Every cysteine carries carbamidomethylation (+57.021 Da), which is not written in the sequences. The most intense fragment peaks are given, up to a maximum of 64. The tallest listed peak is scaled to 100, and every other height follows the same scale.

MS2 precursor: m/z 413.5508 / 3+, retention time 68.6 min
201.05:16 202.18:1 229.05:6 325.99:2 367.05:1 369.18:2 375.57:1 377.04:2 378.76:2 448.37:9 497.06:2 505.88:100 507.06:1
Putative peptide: DIDASSFIKRS (probable)
PTMs: none; Share of listed intensity explained: 91%; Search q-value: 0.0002; Organism: Schizosaccharomyces pombe; Measured neutral mass: 1237.631 Da
What each peak is:
mz,ion
201.05,a2
229.05,b2
448.37,y8^2+
505.88,y9^2+

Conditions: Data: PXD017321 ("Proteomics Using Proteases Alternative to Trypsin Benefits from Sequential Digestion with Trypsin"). The sample derives from Schizosaccharomyces pombe OY26. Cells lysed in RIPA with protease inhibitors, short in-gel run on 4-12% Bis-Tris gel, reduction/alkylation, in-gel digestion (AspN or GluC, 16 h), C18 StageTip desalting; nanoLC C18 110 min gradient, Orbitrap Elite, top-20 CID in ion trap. Conditions of this sample: strain: oy26; material: whole cell lysate; extract: in-gel digest with AspN. The peptides result from digestion with Asp-N. Fragment spectra were generated by CID and measured on LTQ Orbitrap Elite. Fragment m/z values are accurate only to about 0.5.